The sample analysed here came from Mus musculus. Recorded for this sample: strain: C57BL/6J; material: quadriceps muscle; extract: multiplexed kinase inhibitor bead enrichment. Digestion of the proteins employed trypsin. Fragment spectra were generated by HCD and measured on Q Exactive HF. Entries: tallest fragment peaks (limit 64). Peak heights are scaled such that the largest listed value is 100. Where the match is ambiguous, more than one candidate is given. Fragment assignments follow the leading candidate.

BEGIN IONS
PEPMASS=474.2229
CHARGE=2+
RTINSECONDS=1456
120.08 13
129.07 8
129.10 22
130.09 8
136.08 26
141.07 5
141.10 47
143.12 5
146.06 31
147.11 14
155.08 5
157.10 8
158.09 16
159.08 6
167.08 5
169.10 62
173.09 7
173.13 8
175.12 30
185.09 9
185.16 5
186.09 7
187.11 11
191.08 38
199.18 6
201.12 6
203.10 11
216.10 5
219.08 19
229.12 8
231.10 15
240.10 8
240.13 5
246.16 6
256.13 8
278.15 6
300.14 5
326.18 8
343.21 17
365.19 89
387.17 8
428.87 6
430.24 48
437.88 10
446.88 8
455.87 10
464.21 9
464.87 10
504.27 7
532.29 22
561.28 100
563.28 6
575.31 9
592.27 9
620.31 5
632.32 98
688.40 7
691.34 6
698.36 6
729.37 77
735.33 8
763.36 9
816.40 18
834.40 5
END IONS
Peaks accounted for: 141.10 PA-CO internal, 157.10 SP-CO internal, 158.09 y1-NH3, 167.08 SP-H2O internal, 169.10 PA internal, 175.12 y1, 185.09 SP internal, 191.08 a2, 219.08 b2, 246.16 y2, 256.13 SPA internal, 300.14 PAM internal, 326.18 y3-NH3, 343.21 y3, 365.19 y7^2+, 387.17 b4, 430.24 y4, 561.28 y5, 632.32 y6, 729.37 y7, 816.40 y8
Best hit: MSPAMSPAR
Estimated probability: 99%
Chemical formula: C38H66N12O12S2 | Monoisotopic mass: 946.4365 Da | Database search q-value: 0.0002 | Source protein: Titin (Ttn, A2ASS6) | Position in protein: 1419-1427 | Species: Mus musculus | Residues whose order the peaks leave open: none